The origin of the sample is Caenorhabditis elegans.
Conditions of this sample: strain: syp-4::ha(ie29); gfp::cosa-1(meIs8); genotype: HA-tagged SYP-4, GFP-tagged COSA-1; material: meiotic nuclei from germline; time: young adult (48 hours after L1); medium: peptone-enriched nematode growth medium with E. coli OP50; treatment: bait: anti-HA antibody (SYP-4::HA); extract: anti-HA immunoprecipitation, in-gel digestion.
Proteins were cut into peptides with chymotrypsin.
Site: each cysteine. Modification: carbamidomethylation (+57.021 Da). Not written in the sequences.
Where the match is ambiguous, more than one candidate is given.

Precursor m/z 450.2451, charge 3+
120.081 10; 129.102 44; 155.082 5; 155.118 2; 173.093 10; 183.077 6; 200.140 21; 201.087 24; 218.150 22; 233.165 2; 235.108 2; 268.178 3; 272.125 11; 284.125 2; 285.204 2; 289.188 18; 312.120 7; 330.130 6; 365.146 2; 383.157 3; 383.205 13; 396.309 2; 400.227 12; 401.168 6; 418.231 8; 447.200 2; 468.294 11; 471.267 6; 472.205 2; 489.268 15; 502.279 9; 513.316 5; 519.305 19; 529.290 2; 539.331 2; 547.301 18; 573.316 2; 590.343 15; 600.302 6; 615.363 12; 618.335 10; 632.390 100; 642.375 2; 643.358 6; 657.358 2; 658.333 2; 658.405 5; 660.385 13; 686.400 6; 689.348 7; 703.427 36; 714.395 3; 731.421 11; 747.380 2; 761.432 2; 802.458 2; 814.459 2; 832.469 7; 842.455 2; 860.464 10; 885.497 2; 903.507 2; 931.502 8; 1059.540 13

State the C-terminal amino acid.
The residue is alanine (A).

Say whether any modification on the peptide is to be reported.
No.

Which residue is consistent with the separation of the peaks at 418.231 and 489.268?
They sit 71.037 apart, and that matches alanine (A) (residue mass 71.037).

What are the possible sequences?
KRDFLAEAEAKA - 99%

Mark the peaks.
y2 at 218.150 | y3 at 289.188 | y4 at 418.231 | y5 at 489.268 | y7 at 689.348 | b2 at 285.204 | b3 at 400.227 | b4 at 547.301 | b5 at 660.385 | b6 at 731.421 | b7 at 860.464 | b8 at 931.502 | y2-H2O at 200.140 | y6-H2O at 600.302 | b2-NH3 at 268.178 | b3-NH3 at 383.205 | b4-H2O at 529.290 | b5-H2O at 642.375 | b5-NH3 at 643.358 | b6-NH3 at 714.395 | b7-H2O at 842.455 | a4 at 519.305 | a5 at 632.390 | a6 at 703.427 | a7 at 832.469 | a8 at 903.507 | int AEA at 272.125 | int EAE-H2O at 312.120 | int EAE at 330.130 | int AEAE at 401.168 | F immonium at 120.081

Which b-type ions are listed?
b2, b3, b4, b5, b6, b7 and b8.